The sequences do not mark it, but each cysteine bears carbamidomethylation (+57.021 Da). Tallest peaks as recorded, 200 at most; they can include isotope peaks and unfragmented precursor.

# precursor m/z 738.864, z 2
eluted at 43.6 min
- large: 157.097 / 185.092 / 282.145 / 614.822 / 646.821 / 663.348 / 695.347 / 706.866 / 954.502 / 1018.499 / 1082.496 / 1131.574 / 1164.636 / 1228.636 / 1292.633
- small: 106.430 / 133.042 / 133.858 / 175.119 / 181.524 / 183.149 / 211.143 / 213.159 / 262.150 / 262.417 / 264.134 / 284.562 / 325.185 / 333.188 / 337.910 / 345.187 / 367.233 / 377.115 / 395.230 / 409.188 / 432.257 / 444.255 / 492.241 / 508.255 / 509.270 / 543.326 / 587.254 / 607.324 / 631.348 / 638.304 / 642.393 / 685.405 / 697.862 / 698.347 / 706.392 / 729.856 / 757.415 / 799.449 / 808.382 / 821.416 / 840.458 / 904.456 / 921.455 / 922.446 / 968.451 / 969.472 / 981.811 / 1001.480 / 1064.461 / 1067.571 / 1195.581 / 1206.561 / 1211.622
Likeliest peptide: SPPINM[Oxidation]DVVVM[Oxidation]SR (confident, 99%)
PTMs: oxidation on M6 and oxidation on M11
Molecular formula: C61H105N17O21S2
Calculated monoisotopic mass: 1475.7112 Da
Bonds covered: 12 of 12
Organism: Toxoplasma gondii
Neutral mass: 1475.713 Da
Residues the ladder does not order: none
Fragment matches: 175.119: y1 | 262.150: y2 | 409.188: y3 | 508.255: y4 | 607.324: y5 | 706.392: y6 | 821.416: y7 | 968.451: y8 | 1082.496: y9 | 1195.581: y10 | 1292.633: y11 | 646.821: y11^2 | 695.347: y12^2 | 185.092: b2 | 282.145: b3 | 395.230: b4 | 509.270: b5 | 969.472: b9 | 444.255: y4-CH4SO | 543.326: y5-CH4SO | 642.393: y6-CH4SO | 345.187: y6-NH3^2 | 904.456: y8-CH4SO | 1018.499: y9-CH4SO | 1228.636: y11-CH4SO | 614.822: y11-CH4SO^2 | 663.348: y12-CH4SO^2 | 264.134: b3-H2O | 492.241: b5-NH3 | 157.097: a2 | 367.233: a4 | 706.866: precursor-CH4SO^2 | 729.856: precursor-H2O^2 | 183.149: internal-PI-CO | 211.143: internal-PI | 325.185: internal-PIN | 377.115: internal-NM[Oxidation]D

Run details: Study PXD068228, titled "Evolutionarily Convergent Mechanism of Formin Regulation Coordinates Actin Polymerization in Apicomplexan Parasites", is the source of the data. The biological material was derived from Toxoplasma gondii ME49. Sample details: strain: ME49; extract: in-gel tryptic digest. Enzymatic digestion was performed using trypsin. Which instrument? Orbitrap Eclipse.